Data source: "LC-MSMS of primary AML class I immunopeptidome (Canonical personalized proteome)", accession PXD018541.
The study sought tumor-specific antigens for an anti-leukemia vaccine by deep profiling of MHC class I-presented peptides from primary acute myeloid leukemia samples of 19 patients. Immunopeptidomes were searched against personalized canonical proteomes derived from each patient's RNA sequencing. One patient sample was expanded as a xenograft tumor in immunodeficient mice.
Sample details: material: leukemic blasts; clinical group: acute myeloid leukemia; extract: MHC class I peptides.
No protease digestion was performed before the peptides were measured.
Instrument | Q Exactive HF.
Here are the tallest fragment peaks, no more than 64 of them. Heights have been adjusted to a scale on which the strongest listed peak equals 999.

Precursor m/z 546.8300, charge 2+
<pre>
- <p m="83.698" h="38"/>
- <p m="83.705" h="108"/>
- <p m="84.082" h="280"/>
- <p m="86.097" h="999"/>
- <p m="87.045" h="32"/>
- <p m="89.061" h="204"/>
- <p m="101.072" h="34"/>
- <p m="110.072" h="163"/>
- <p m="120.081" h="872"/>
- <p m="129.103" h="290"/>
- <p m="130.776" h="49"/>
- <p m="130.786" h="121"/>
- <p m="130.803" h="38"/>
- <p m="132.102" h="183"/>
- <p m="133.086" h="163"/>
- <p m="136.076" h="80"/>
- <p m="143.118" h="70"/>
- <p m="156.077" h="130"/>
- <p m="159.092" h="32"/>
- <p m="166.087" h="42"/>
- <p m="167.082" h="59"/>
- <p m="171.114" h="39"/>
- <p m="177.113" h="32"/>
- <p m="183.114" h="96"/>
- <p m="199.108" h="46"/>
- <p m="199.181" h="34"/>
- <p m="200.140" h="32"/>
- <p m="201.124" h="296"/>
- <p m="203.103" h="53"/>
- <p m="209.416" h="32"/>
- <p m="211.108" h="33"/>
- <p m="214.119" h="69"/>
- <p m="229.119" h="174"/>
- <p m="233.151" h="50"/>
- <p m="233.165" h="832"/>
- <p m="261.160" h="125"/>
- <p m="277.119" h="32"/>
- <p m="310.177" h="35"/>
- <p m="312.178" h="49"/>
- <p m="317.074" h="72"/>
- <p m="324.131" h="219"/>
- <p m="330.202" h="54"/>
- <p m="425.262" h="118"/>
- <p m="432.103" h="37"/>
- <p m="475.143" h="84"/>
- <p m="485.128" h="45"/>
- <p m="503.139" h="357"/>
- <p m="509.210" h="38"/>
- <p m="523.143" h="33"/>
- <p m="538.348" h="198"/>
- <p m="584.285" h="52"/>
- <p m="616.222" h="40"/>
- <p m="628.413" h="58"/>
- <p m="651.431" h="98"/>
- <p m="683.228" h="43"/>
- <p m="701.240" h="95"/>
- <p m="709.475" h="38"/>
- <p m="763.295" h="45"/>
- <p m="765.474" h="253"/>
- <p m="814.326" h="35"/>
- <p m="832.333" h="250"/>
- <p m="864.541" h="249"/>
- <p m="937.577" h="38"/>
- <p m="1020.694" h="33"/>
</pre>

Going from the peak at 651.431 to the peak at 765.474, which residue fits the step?
Difference 114.043, in line with asparagine (N) (residue mass 114.043).

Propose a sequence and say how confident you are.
{"EVVNLLLRH": 0.99}

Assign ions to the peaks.
  86.10 imm(L/I)
  110.07 imm(H)
  156.08 y1
  201.12 a2
  211.11 b2-H2O
  229.12 b2
  310.18 b3-H2O
  312.18 y2
  425.26 y3
  538.35 y4
  651.43 y5
  765.47 y6
  864.54 y7
  937.58 b8